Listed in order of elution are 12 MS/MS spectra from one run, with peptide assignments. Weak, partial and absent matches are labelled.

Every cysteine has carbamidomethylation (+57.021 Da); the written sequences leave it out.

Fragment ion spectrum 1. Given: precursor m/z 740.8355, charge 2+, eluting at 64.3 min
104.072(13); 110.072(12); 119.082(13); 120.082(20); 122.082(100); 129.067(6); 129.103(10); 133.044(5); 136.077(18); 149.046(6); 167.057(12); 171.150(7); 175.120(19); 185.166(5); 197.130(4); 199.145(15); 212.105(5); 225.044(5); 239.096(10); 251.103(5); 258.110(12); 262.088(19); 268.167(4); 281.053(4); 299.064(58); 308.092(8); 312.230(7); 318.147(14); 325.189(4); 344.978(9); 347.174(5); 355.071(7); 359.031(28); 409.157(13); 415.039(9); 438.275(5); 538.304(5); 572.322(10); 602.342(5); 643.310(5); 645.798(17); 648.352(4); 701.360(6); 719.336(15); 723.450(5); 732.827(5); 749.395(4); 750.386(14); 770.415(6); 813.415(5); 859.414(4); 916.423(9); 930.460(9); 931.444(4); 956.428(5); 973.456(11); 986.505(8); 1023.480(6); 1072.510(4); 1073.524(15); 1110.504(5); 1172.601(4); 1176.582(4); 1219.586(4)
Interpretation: TCFVCGLCHK(+43.01)R (90%)
Matched intensity: 18%; Neutral mass: 1479.656 Da; Residues whose order the peaks leave open: T1-C2, G6-L7, C8-K10
Explained peaks: 110.07 imm(H), 120.08 imm(F), 133.04 imm(C(cam)), 175.12 y1+, 262.09 b2+, 409.16 b3+, 643.31 y4+, 813.42 y6+, 956.43 y7-NH3+, 973.46 y7+, 1072.51 y8+, 1219.59 y9+

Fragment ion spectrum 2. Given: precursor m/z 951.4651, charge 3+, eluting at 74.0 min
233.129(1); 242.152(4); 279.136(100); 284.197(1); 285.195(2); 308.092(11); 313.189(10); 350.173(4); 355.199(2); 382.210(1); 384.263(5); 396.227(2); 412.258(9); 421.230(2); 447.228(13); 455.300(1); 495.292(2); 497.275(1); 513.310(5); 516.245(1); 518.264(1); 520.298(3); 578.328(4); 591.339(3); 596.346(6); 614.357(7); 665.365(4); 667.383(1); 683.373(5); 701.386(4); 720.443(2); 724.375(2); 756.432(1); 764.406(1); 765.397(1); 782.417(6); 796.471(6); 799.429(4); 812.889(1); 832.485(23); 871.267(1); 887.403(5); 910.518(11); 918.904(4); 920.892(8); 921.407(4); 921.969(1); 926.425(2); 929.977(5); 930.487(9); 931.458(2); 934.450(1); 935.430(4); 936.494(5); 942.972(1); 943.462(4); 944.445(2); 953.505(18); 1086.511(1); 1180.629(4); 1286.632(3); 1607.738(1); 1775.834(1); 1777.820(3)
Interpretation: AVIK(+43.01)TNEPGTATGESADAKFESSAPAPY (35%)
Neutral mass: 2851.373 Da
Explained peaks: 279.14 y2+, 284.20 b3+, 285.20 int(IK(+43.01)), 350.17 y3+, 384.26 int(VIK(+43.01)), 447.23 y4+, 455.30 b4+, 516.25 int(K(+43.01)TNE), 518.26 y5+, 799.43 b7+, 942.97 b19++, 953.51 b9+

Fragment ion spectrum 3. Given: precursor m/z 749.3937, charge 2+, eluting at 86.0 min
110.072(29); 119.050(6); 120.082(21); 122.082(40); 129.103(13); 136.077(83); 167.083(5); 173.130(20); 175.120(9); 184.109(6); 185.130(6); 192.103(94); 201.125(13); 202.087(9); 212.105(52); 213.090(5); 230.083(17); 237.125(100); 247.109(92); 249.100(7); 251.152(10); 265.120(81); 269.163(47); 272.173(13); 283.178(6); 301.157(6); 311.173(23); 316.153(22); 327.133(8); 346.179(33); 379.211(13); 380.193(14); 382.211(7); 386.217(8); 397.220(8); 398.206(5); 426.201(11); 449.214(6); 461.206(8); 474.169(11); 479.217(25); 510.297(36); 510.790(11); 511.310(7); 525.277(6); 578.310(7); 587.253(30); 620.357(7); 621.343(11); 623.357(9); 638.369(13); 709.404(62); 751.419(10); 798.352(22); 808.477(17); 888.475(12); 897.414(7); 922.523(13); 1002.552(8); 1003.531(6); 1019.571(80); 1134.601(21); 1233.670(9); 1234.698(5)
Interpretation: YTVDPNVAQLQHL (99%)
Matched intensity: 68%; Neutral mass: 1496.773 Da; Residues whose order the peaks leave open: Y1-T2, Q9-L10, H12-L13
Explained peaks: 110.07 imm(H), 136.08 imm(Y), 173.13 int(TV-CO), 184.11 int(PN-CO), 201.13 int(TV), 212.11 int(PN), 213.09 int(DP), 237.13 a2+, 247.11 b2-H2O+, 251.15 y2-H2O+, 265.12 b2+, 269.16 y2+, 311.17 int(PNV), 316.15 int(TVD), 327.13 int(DPN), 346.18 b3-H2O+, 379.21 y3-H2O+, 380.19 y3-NH3+, 382.21 int(PNVA), 397.22 y3+, 426.20 int(VDPN), 461.21 b4-H2O+, 479.22 b4+, 621.34 y5-NH3+, 623.36 int(PNVAQL), 638.37 y5+, 709.40 y6+, 808.48 y7+, 922.52 y8+, 1002.55 y9-NH3+, 1019.57 y9+, 1134.60 y10+, 1233.67 y11+

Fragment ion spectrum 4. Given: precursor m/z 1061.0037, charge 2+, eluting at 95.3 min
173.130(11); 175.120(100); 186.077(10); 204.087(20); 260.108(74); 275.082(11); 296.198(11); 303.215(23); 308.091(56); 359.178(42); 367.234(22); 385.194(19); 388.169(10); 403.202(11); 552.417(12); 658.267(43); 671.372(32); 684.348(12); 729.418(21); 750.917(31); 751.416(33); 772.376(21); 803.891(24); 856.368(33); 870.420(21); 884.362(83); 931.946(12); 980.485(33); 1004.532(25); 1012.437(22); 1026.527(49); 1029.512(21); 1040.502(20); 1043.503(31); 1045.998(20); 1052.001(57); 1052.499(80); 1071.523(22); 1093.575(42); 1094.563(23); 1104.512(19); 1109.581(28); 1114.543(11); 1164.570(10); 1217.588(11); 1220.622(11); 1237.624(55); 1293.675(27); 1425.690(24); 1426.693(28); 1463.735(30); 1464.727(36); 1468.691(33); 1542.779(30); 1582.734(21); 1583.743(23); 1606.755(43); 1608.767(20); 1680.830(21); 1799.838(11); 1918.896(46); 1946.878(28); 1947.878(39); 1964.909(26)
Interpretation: no reliable match
Neutral mass: 2119.993 Da

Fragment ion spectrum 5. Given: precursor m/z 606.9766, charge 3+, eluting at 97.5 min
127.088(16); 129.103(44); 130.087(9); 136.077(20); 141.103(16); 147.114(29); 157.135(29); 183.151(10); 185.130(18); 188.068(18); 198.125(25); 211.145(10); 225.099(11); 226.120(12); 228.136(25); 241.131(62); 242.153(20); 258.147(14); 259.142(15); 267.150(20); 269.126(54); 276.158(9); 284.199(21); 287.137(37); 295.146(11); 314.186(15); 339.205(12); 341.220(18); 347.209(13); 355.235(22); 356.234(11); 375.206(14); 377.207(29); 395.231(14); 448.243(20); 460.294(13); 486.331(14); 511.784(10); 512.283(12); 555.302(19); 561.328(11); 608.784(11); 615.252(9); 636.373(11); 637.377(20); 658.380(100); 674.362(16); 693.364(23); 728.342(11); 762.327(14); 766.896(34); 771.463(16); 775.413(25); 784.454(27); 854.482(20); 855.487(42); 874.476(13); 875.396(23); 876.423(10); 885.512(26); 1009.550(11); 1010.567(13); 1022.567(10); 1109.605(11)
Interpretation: (+43.01)-GSVFFESHNLPLATEK (85%)
Matched intensity: 42%; Neutral mass: 1817.908 Da; Residues whose order the peaks leave open: G1-S2, F5-E6
Explained peaks: 129.10 y1-H2O+, 130.09 y1-NH3+, 147.11 y1+, 188.07 b2+, 258.15 y2-H2O+, 259.14 a3+, 269.13 b3-H2O+, 276.16 y2+, 287.14 b3+, 377.21 y3+, 448.24 y4+, 511.78 y9++, 512.28 y9++ M+1, 555.30 y10++, 561.33 y5+, 658.38 y6+, 693.36 y12++, 766.90 y13++, 771.46 y7+, 885.51 y8+, 1022.57 y9+, 1109.61 y10+

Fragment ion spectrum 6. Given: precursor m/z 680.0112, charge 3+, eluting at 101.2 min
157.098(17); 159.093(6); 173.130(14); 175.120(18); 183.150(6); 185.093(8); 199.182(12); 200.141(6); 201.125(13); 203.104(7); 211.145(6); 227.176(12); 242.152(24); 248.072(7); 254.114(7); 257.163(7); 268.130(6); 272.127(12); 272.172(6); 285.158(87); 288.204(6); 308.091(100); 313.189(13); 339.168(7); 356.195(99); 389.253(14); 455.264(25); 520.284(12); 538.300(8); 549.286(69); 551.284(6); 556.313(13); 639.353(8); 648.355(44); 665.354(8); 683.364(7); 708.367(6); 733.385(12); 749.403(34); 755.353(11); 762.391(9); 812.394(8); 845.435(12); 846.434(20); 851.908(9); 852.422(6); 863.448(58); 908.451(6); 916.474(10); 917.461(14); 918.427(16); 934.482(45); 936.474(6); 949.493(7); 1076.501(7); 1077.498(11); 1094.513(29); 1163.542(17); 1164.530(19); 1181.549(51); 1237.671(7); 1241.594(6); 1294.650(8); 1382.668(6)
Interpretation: (+43.01)-LQAVTTSLSCANTVCTLR (90%)
Matched intensity: 67%; Neutral mass: 2037.012 Da; Residues whose order the peaks leave open: T6-L8
Explained peaks: 157.10 b1+, 173.13 int(VT-CO), 175.12 y1+, 185.09 int(TT-H2O), 201.13 int(VT), 203.10 int(TT), 248.07 int(SC), 257.16 a2+, 268.13 b2-NH3+, 285.16 b2+, 288.20 y2+, 339.17 b3-NH3+, 356.20 b3+, 389.25 y3+, 455.26 b4+, 538.30 b5-H2O+, 549.29 y4+, 556.31 b5+, 639.35 b6-H2O+, 648.36 y5+, 749.40 y6+, 845.44 y7-H2O+, 863.45 y7+, 916.47 y8-H2O+, 917.46 y8-NH3+, 934.48 y8+, 1076.50 y9-H2O+, 1077.50 y9-NH3+, 1094.51 y9+, 1163.54 y10-H2O+, 1164.53 y10-NH3+, 1181.55 y10+

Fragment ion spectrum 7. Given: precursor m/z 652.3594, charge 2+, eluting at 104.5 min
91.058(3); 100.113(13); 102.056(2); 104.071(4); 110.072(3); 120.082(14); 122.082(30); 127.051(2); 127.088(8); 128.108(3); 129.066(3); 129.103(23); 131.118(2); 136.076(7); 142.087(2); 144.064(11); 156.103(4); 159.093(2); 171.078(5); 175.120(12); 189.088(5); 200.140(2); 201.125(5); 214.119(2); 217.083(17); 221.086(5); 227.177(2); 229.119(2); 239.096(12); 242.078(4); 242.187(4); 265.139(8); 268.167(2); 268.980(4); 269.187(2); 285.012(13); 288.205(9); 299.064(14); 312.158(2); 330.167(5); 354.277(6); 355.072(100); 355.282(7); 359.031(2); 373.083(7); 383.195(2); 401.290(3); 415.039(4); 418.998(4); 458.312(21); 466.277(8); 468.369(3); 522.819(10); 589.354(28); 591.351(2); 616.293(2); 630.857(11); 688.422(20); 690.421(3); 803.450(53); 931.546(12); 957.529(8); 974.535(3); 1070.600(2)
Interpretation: (+43.01)-TDIKDVMGILR (50%) or TDIK(+43.01)DVMGILR (40%)
Neutral mass: 1302.704 Da
Explained peaks under the best match: 175.12 y1+, 242.08 b2-H2O+, 288.21 y2+, 401.29 y3+, 458.31 y4+, 466.28 y8++, 522.82 y9++, 589.35 y5+, 616.29 b5+, 688.42 y6+, 803.45 y7+, 931.55 y8+

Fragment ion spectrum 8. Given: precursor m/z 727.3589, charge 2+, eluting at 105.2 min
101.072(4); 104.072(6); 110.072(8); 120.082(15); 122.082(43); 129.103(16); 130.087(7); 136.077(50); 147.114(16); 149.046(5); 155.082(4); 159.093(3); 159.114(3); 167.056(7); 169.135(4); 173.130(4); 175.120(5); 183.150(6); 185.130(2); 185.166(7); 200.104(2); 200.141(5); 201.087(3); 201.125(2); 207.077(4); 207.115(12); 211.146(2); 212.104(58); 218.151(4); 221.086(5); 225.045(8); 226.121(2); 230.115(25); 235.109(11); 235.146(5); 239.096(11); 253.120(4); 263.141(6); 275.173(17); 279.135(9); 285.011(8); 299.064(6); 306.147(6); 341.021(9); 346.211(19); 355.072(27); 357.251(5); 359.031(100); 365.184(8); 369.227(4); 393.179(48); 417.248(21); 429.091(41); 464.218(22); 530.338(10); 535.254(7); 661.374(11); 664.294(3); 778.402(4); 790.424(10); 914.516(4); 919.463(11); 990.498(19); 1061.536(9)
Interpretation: (+43.01)-SVYAAEEMLAAGAK (90%)
Matched intensity: 54%; Neutral mass: 1452.703 Da; Residues whose order the peaks leave open: S1-V2
Explained peaks: 129.10 y1-H2O+, 130.09 y1-NH3+, 136.08 imm(Y), 147.11 y1+, 185.13 int(LA), 200.10 int(AAG), 200.14 y2-H2O+, 201.09 int(AE), 201.13 y2-NH3+, 207.12 int(YA-CO), 212.10 b2-H2O+, 218.15 y2+, 230.12 b2+, 235.11 int(YA), 235.15 int(VY-CO), 263.14 int(VY), 275.17 y3+, 306.15 int(YAA), 346.21 y4+, 365.18 a3+, 393.18 b3+, 417.25 y5+, 464.22 b4+, 530.34 y6+, 535.25 b5+, 661.37 y7+, 664.29 b6+, 790.42 y8+, 919.46 y9+, 990.50 y10+, 1061.54 y11+

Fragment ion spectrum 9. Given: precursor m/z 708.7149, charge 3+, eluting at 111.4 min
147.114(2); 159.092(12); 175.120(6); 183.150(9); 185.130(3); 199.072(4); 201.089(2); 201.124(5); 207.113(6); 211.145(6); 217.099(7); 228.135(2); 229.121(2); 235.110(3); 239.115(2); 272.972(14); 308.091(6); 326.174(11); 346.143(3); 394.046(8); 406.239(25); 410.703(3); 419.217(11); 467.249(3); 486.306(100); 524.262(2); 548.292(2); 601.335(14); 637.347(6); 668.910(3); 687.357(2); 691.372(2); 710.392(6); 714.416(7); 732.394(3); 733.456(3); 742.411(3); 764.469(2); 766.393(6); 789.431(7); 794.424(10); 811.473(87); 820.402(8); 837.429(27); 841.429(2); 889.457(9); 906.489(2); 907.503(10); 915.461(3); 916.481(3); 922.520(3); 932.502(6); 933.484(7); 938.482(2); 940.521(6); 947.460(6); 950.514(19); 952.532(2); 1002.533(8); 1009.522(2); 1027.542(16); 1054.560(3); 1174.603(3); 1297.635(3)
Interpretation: THNK(+43.01)IEALFSEPLDPLTR (90%)
Matched intensity: 74%; Neutral mass: 2123.123 Da; Residues whose order the peaks leave open: T1-H2, N3-K4, P15-T17
Explained peaks: 175.12 y1+, 183.15 int(PL-CO), 185.13 int(AL), 201.09 int(EA), 201.12 int(LD-CO), 207.11 int(FS-CO), 211.15 int(PL), 217.10 int(FS-H2O), 229.12 int(LD), 235.11 int(FS), 239.12 b2+, 326.17 int(PLD), 406.24 y7++, 410.70 b7-NH3++, 419.22 b7++, 467.25 b8-NH3++, 486.31 y4+, 524.26 b4+, 601.34 y5+, 637.35 b5+, 714.42 y6+, 766.39 b6+, 811.47 y7+, 820.40 b7-NH3+, 837.43 b7+, 916.48 b16-NH3++, 922.52 a8+, 932.50 b8-H2O+, 933.48 b8-NH3+, 940.52 y8+, 950.51 b8+, 1027.54 y9+, 1174.60 y10+

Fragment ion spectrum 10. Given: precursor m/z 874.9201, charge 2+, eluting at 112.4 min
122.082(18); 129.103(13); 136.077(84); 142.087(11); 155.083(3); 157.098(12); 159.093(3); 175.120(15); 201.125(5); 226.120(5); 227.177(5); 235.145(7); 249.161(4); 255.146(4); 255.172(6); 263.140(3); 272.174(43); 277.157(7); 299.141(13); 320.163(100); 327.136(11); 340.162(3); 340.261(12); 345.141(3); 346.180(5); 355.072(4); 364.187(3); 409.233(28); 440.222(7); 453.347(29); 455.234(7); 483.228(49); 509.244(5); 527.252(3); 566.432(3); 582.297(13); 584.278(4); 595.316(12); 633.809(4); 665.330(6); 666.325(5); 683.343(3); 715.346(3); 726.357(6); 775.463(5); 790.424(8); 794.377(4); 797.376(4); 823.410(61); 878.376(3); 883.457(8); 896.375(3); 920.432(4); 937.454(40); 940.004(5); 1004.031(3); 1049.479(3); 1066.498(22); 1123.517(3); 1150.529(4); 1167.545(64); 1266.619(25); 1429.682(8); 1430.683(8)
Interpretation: (+43.01)-LYYVTENPMWHPR (90%)
Matched intensity: 81%; Neutral mass: 1747.826 Da; Residues whose order the peaks leave open: none
Explained peaks: 129.10 a1+, 136.08 imm(Y), 157.10 b1+, 159.09 imm(W), 175.12 y1+, 201.13 int(VT), 235.15 int(YV-CO), 255.15 y2-NH3+, 263.14 int(YV), 272.17 y2+, 299.14 int(YY-CO), 320.16 b2+, 327.14 int(YY), 345.14 int(TEN), 346.18 int(YVT-H2O), 364.19 int(YVT), 409.23 y3+, 455.23 a3+, 483.23 b3+, 527.25 int(YYVT), 582.30 b4+, 584.28 y9++, 595.32 y4+, 633.81 y10++, 665.33 b5-H2O+, 683.34 b5+, 715.35 y11++, 726.36 y5+, 794.38 b6-H2O+, 823.41 y6+, 920.43 y7-NH3+, 937.45 y7+, 1049.48 y8-NH3+, 1066.50 y8+, 1150.53 y9-NH3+, 1167.55 y9+, 1266.62 y10+, 1429.68 y11+, 1430.68 y11+ M+1

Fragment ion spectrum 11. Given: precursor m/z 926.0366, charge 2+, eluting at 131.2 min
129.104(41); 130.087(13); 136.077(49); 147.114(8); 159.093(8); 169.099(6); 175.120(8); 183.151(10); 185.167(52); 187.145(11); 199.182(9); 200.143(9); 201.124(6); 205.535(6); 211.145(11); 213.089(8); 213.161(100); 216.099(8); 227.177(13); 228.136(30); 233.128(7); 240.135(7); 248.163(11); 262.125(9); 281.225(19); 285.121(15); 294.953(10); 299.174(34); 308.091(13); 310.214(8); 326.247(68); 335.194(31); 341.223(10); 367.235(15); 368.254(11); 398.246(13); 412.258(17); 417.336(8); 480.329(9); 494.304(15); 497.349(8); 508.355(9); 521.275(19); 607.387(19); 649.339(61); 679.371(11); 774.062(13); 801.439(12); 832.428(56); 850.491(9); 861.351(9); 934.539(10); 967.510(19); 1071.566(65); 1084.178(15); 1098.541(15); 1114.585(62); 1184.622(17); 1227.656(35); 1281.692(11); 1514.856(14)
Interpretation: LVLLNAIFFK(+43.01)GAWSTK (90%)
Matched intensity: 56%; Neutral mass: 1850.059 Da; Residues whose order the peaks leave open: L1-V2, L4-A6, F9-K10, G11-A12
Explained peaks: 129.10 y1-H2O+, 130.09 y1-NH3+, 147.11 y1+, 159.09 imm(W), 185.17 a2+, 199.18 int(LL-CO), 200.14 int(LN-CO), 213.16 b2+, 227.18 int(LL), 228.14 int(LN), 248.16 y2+, 299.17 int(LNA), 326.25 b3+, 335.19 y3+, 341.22 int(LLN), 412.26 int(LLNA), 521.28 y4+, 607.39 b6-NH3+, 649.34 y6+, 967.51 y8+, 1114.59 y9+, 1227.66 y10+, 1281.69 y11-NH3+

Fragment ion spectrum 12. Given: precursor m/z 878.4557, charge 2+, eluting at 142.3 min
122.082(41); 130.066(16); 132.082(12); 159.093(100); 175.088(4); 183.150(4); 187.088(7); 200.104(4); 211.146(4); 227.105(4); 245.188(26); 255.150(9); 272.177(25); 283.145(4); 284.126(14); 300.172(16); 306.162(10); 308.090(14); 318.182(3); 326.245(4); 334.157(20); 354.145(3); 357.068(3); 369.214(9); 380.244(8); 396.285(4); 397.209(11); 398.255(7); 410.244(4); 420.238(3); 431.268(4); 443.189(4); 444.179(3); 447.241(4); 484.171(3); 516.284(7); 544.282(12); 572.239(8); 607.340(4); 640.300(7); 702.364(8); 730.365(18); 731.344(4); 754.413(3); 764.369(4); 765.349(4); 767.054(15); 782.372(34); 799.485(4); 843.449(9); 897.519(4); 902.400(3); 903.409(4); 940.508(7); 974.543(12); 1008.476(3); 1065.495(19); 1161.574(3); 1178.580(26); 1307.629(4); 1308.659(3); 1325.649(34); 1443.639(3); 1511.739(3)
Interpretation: AQGGEEPLPEGLFWLL (99%)
Matched intensity: 64%; Neutral mass: 1754.897 Da; Residues whose order the peaks leave open: A1-Q2, G3-E5, P7-L8, P9-E10
Explained peaks: 159.09 imm(W), 183.15 int(PL-CO), 200.10 b2+, 211.15 int(PL), 227.11 int(EP), 245.19 y2+, 272.18 int(WL-CO), 284.13 int(PEG), 300.17 int(WL), 306.16 int(FW-CO), 318.18 int(GLF), 334.16 int(FW), 397.21 int(LPEG), 431.27 y3+, 443.19 b5+, 447.24 int(LFW), 544.28 int(PEGLF), 572.24 b6+, 730.37 int(PEGLFW), 764.37 b8-H2O+, 765.35 b8-NH3+, 782.37 b8+, 974.54 y8+, 1008.48 b10+, 1065.50 b11+, 1161.57 b12-NH3+, 1178.58 b12+, 1307.63 b13-H2O+, 1325.65 b13+, 1511.74 b14+

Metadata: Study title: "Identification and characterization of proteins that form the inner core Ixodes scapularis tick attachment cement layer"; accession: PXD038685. Species in the dataset: Ixodes scapularis and Oryctolagus cuniculus. Sample conditions: extract: urea protein extract, trypsin digest. The proteins were cleaved with trypsin. Instrument used: Q Exactive HF.